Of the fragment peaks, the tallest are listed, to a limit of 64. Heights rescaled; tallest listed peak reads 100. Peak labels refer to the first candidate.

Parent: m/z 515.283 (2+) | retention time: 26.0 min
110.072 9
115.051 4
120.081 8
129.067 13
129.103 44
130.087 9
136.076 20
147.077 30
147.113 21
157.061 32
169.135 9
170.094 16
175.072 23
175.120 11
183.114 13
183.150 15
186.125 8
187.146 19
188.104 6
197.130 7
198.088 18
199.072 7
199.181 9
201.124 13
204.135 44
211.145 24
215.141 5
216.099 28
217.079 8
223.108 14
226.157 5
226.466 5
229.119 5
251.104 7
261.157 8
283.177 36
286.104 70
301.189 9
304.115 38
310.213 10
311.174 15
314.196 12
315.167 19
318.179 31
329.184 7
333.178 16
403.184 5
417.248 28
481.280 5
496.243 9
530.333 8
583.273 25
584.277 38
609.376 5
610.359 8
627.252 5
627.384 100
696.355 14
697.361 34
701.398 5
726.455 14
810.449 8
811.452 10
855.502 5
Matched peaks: y1 (147.11), y2 (261.16), y3 (318.18), y4 (417.25), y5 (530.33), y6 (627.38), y6 2+ (314.20), y7 (726.46), y8 (855.50), b2 (175.07), b3 (304.12), b4 (403.18), y1-H2O (129.10), y1-NH3 (130.09), y6-NH3 (610.36), b2-H2O (157.06), b3-H2O (286.10), a2 (147.08), internal-VPL (310.21), internal-PLVGN (481.28)
Candidates, best first:
1. SSEVPLVGNK - very high
Modifications: none; Molecular formula: C44H76N12O16; Monoisotopic mass: 1028.5502 Da; Bond coverage: 8 of 9; Precursor neutral mass: 1028.551 Da; Order not fixed by the main ion series: none

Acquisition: Enzymatic digestion was performed using trypsin. Fragmentation technique: HCD.